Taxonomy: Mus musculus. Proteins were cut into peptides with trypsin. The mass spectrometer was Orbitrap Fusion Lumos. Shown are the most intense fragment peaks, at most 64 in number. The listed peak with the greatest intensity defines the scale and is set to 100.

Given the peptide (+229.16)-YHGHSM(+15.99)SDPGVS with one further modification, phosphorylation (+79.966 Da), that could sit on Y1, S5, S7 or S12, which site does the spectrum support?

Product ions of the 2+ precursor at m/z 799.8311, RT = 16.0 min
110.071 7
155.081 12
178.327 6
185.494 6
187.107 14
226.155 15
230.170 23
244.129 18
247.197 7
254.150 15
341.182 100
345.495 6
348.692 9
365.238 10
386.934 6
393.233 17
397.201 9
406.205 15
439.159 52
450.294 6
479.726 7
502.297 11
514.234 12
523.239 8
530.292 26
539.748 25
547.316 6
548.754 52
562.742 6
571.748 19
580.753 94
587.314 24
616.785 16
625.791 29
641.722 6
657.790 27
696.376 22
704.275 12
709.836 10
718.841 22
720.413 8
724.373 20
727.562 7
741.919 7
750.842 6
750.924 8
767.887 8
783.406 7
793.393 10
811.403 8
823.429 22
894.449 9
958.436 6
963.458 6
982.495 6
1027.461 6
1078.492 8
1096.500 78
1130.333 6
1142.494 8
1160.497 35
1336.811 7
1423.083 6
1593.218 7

Site assignment: S12 ((+229.16)-YHGHSM(+15.99)SDPGVS(+79.97)). The ion evidence from y4 at 439.159, b8²⁺ at 580.753 and b8 at 1160.497 matches a modified S12 and not a modification on S7. Judged by y4 at 439.159, b8²⁺ at 580.753 and b8 at 1160.497, the fit is to S12 and not to S5. Supporting ion data: y4 at 439.159, b8²⁺ at 580.753 and b8 at 1160.497. Fit: S12, not Y1.

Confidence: high
Fragment ions: 110.07 immonium H, 155.08 int(PG), 187.11 y2-H3PO4, 230.17 intact tag, 244.13 y3-H3PO4, 254.15 int(PGV), 341.18 y4-H3PO4, 365.24 a1, 393.23 b1, 439.16 y4, 479.73 b6²⁺, 502.30 a2, 514.23 b7-H2O²⁺, 523.24 b7²⁺, 530.29 b2, 571.75 b8-H2O²⁺, 580.75 b8²⁺, 587.31 b3, 657.79 b10²⁺, 696.38 a4, 724.37 b4, 750.84 parent-H3PO4²⁺, 783.41 a5, 793.39 b5-H2O, 811.40 b5, 958.44 b6, 1027.46 b7-H2O, 1096.50 b8-CH4SO, 1142.49 b8-H2O, 1160.50 b8